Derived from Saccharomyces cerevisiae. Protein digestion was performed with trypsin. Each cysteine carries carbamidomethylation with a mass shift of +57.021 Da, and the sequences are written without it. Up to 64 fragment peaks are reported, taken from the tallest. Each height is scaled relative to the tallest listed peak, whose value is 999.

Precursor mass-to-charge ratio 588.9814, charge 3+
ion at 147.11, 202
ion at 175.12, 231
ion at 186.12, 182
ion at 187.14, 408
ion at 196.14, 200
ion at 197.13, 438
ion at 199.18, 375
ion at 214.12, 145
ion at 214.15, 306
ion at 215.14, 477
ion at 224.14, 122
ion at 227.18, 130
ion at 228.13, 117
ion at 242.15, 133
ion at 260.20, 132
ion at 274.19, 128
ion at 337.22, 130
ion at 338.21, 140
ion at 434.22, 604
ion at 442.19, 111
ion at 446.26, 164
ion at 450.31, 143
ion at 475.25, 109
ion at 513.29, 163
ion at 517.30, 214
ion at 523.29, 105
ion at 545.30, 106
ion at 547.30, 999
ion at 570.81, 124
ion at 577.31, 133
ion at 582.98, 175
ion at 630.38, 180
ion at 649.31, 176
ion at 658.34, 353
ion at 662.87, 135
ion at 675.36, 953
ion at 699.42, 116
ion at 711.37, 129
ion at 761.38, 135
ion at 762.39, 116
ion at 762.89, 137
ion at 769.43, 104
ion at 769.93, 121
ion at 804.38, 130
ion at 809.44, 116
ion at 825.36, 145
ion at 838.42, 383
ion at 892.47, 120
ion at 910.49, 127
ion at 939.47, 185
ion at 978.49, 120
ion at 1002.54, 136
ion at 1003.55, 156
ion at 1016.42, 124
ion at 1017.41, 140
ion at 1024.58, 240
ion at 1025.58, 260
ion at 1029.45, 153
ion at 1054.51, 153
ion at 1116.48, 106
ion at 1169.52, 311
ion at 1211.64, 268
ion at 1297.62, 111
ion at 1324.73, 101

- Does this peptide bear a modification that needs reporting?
  Modifications to report: none.

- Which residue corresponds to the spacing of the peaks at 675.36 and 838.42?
  The distance between the peaks is 163.06, which fits the residue mass of tyrosine (Y), 163.06.

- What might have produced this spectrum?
  QLLLKDDTYQLCVR (confident)

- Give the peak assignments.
  175.12 [y1] | 199.18 [LL-CO internal] | 214.15 [a2] | 224.14 [b2-H2O] | 227.18 [LL internal] | 242.15 [b2] | 274.19 [y2] | 337.22 [b3-H2O] | 338.21 [b3-NH3] | 434.22 [y3] | 450.31 [b4-H2O] | 547.30 [y4] | 582.98 [p-H2O^3+] | 649.31 [y10^2+] | 658.34 [y5-NH3] | 675.36 [y5] | 762.39 [y12^2+] | 762.89 [y12^2+ isotope] | 809.44 [b7-NH3] | 838.42 [y6] | 910.49 [b8-NH3] | 939.47 [y7] | 1169.52 [y9] | 1297.62 [y10]

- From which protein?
  26S proteasome regulatory subunit RPN3 (RPN3, P40016), residues 369 to 382.

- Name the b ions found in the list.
  b2.

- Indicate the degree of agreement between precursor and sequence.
  The calculated m/z comes out at 588.9819, for an error of -0.9 ppm.

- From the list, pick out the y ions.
  y1, y2, y3, y4, y5, y6, y7, y9, y10 and y12.